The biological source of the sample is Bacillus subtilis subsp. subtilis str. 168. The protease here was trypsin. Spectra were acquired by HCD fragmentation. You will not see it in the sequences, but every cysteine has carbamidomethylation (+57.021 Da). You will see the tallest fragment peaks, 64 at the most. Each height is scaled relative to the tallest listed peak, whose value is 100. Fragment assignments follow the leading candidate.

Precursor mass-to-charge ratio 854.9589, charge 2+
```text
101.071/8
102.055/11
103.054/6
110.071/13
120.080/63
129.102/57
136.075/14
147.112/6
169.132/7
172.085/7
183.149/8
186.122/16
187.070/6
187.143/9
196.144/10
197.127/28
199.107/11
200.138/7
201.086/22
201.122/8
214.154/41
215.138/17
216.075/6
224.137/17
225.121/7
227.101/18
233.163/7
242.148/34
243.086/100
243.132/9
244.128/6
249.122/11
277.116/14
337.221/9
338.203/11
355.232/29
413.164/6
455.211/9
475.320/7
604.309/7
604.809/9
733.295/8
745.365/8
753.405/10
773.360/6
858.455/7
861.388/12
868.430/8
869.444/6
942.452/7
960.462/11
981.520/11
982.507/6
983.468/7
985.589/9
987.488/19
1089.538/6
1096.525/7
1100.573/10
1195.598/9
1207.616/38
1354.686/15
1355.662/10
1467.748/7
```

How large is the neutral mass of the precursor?
Neutral mass = 2 × (m/z − 1.00728) = 1707.903 Da.

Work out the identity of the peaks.
mz,ion
147.112,y1
475.320,y4
753.405,y6
868.430,y7
981.520,y8
1207.616,y10
604.309,y10(2+)
1354.686,y11
1467.748,y12
242.148,b2
355.232,b3
129.102,y1-H2O
224.137,b2-H2O
225.121,b2-NH3
337.221,b3-H2O
338.203,b3-NH3
101.071,a1
214.154,a2
455.211,PEID internal
733.295,PEIDYD internal
102.055,immonium E
120.080,immonium F
136.075,immonium Y
604.809,y10(2+) 13C

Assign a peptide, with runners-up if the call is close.
QLIFPEIDYDKVTK
Probability: 99%

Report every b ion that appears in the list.
b2 and b3.

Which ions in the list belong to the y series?
y1, y4, y6, y7, y8, y10, y11 and y12.

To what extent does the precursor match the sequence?
We calculate m/z 854.9614, so the error is -3.0 ppm.

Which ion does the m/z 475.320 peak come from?
mz=475.320; ion=y4; description=the last 4 residues (KVTK), charge 1+